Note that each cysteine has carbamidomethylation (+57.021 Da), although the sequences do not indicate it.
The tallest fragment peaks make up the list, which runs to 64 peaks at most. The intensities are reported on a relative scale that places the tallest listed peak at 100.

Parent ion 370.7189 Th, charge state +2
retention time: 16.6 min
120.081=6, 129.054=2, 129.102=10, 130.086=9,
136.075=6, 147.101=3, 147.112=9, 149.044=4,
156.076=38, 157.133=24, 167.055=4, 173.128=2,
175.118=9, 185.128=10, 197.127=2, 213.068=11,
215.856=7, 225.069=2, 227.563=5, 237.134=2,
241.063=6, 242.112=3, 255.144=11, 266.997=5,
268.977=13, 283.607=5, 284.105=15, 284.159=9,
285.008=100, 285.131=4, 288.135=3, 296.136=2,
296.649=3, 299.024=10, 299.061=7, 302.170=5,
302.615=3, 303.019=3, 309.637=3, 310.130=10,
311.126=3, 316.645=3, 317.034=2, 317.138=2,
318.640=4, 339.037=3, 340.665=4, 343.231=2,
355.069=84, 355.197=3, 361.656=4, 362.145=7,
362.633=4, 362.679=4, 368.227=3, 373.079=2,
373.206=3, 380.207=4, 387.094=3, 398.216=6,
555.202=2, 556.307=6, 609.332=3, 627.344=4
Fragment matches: {"y1": 156.08, "y2": 255.14, "y3": 368.23, "y5": 556.31, "y6": 627.34, "b2": 185.13, "b4": 373.21, "y2-H2O": 237.13, "y6-H2O": 609.33, "b4-H2O": 355.20, "a2": 157.13}
Proposed sequence: LASTLVH (0.95)
Precursor error: +0.6 ppm
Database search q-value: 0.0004
Neutral mass: 739.423 Da
Termini: one end was not made by the enzyme
Order not fixed by the main ion series: S3-T4

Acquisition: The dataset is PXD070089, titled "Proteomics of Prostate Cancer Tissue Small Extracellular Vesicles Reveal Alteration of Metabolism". The sample was sourced from Mus musculus. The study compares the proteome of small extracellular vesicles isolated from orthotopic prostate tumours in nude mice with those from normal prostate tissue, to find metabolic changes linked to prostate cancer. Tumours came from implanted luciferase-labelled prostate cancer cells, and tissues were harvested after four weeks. Sample details: material: prostate tissue small extracellular vesicles; extract: ultracentrifugation with iodixanol density cushion. Protein digestion was performed with trypsin. Precursors were fragmented using HCD; instrument: Q Exactive HF.